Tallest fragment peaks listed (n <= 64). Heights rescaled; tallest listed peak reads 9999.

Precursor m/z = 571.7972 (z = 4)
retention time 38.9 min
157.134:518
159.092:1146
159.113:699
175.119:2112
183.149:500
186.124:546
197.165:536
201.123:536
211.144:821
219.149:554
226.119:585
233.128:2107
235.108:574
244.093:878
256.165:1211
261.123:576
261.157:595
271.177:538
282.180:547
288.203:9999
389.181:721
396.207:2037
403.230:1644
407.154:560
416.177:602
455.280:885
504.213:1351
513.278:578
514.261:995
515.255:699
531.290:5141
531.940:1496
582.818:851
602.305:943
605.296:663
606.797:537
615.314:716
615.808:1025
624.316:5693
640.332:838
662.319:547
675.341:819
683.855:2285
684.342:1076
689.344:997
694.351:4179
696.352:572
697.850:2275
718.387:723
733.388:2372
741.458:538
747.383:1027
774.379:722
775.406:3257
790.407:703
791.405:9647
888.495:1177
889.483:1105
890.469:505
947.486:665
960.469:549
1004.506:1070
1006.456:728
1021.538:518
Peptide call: [Carbamidomethyl]-KINETFVDKDFVPYQDIR (moderate) or K[Carbamidomethyl]INETFVDKDFVPYQDIR (very weak)
Same sequence; the site is what is uncertain.
Measured neutral mass: 2283.160 Da
Assignments for the first candidate:
* 175.119 = y1+
* 288.203 = y2+
* 403.230 = y3+
* 531.290 = y4+
* 694.351 = y5+
* 791.405 = y6+
* 396.207 = y6++
* 890.469 = y7+
* 186.124 = b1+
* 790.407 = b6+
* 889.483 = b7+
* 1004.506 = b8+
* 624.316 = b10++
* 697.850 = b11++
* 747.383 = b12++
* 271.177 = y2-NH3+
* 513.278 = y4-H2O+
* 514.261 = y4-NH3+
* 774.379 = y6-NH3+
* 282.180 = b2-NH3+
* 615.314 = b10-H2O++
* 615.808 = b10-NH3++
* 689.344 = b11-NH3++
* 233.128 = int(PY-CO)
* 244.093 = int(NE)
* 261.123 = int(PY)
* 389.181 = int(PYQ)
* 407.154 = int(YQD)

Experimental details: Sample species: Homo sapiens. Recorded for this sample: strain: HEK293T; material: cells; treatment: paclitaxel (mitotic arrest); time: mitosis; medium: DMEM with 10% fetal bovine serum; extract: anti-FLAG immunoprecipitation, in-gel digest. Protein cleavage by trypsin. Measured on Q Exactive HF (HCD).